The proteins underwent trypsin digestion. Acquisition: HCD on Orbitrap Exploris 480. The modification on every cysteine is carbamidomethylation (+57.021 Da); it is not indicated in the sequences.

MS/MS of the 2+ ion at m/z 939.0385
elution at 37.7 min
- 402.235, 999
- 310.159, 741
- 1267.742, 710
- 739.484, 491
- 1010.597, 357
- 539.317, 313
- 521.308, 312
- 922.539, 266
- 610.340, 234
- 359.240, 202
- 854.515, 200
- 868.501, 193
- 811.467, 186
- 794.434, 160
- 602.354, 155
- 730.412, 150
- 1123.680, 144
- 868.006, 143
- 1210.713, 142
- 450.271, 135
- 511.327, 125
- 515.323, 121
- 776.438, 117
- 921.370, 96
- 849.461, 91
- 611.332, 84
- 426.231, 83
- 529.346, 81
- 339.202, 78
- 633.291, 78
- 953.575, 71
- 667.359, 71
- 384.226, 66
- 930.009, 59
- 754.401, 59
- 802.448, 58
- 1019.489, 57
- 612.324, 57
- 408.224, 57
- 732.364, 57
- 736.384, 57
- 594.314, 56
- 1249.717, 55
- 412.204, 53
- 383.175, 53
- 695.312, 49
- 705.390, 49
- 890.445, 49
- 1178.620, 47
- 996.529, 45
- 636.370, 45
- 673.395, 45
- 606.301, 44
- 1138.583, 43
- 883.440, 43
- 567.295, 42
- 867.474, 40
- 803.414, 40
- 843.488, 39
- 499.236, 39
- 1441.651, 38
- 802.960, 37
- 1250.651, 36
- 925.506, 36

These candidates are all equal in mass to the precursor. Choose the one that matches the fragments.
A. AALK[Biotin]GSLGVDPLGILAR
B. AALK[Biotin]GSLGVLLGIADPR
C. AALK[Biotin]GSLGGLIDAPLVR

A - AALK[Biotin]GSLGVDPLGILAR.

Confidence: 0.90
Interpreted peaks: y3 (359.240), y5 (529.346), y7 (739.484), y8 (854.515), y9 (953.575), y10 (1010.597), y11 (1123.680), y12 (1210.713), y13 (1267.742), y14^2 (811.467), y15^2 (868.006), b4 (610.340), b5 (667.359), b6 (754.401), b7 (867.474), b10 (1138.583), y13-H2O (1249.717), y14-H2O^2 (802.448), y14-NH3^2 (802.960), b6-H2O (736.384), b7-H2O (849.461), internal K[Biotin]GS (499.236), y15^2+i (868.501)